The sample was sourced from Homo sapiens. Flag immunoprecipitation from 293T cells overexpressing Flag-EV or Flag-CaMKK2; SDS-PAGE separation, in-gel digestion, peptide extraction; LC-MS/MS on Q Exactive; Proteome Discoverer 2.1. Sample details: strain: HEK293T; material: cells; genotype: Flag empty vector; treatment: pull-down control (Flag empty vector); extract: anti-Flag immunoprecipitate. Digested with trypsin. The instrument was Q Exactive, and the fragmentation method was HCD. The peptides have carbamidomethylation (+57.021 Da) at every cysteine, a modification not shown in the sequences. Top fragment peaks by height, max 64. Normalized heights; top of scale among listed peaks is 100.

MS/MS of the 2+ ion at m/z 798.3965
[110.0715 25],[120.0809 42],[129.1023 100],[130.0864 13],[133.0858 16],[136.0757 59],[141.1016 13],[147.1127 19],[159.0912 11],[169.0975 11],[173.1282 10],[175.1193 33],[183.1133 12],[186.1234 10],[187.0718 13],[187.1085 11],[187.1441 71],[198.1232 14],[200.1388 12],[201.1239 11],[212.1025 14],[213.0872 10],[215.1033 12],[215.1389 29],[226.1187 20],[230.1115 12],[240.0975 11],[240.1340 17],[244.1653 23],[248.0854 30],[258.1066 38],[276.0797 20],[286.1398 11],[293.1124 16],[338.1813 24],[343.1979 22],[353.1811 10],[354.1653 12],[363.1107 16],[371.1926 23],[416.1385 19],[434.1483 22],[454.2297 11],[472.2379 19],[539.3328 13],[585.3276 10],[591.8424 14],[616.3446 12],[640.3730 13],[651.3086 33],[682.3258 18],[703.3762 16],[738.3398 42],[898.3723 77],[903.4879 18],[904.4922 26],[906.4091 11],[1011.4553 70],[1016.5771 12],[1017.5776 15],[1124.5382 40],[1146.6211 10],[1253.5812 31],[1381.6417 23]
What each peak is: 175.1193: y1 +R; 338.1813: y2 +Y; 651.3086: y5 +PSE; 738.3398: y6 +S; 898.3723: y7 +C; 1011.4553: y8 +L; 1124.5382: y9 +L; 1253.5812: y10 +E; 1381.6417: y11 +Q; 215.1389: b2 +TI; 343.1979: b3 +Q; 472.2379: b4 +E; 585.3276: b5 +L; 454.2297: b4-H2O; 187.1441: a2; 230.1115: int. QE-CO; 240.0975: int. QE-H2O; 258.1066: int. QE; 293.1124: int. EY; 353.1811: int. IQE-H2O; 371.1926: int. IQE; 136.0757: immonium Y
Peptide: TIQELLCSPSEYR
Confidence in the match: 0.90
Lower-ranked matches: nothing close
Precursor mass error: +7.7 ppm
Share of listed intensity explained: 48%
Backbone bonds with an ion: 9 of 12